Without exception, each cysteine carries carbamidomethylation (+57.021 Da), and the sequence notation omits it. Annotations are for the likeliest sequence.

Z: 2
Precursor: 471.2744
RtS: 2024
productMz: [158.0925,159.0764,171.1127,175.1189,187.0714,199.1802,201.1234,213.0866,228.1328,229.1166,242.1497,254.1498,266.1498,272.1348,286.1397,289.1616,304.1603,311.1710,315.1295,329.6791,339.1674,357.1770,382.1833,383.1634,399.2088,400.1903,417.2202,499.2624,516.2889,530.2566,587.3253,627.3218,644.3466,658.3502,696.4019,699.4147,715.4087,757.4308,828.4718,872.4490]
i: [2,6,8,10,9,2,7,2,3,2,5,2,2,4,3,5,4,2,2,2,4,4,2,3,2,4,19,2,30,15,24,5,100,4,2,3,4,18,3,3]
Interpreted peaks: 175.1189 is y1 +R | 304.1603 is y2 +E | 530.2566 is y4 +PE | 658.3502 is y5 +K | 329.6791 is y5 2+ | 171.1127 is b2 +LG | 158.0925 is y1-NH3
First choice: LGIKPEER, probable
Chemical formula: C41H72N12O13; Intensity explained: 14%; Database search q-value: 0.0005; Taxon: Pseudomonas aeruginosa; Residues the ladder does not order: L1-G2, P5-E6
Probably mixed in: ADLGAVQNR, charge 2, m/z 472.25; its peaks: 187.0714 is b2 | 289.1616 is y2 | 357.1770 is b4 | 417.2202 is y3 | 516.2889 is y4 | 587.3253 is y5 | 644.3466 is y6 | 757.4308 is y7

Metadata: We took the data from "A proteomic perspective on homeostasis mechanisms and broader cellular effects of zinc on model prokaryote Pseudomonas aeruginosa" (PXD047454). Taxonomy: Pseudomonas aeruginosa PAO1. Conditions of this sample: material: cells; medium: M9 minimal medium; time: 16 h (mid-log phase). The proteins had been digested by trypsin. Which instrument? Q Exactive.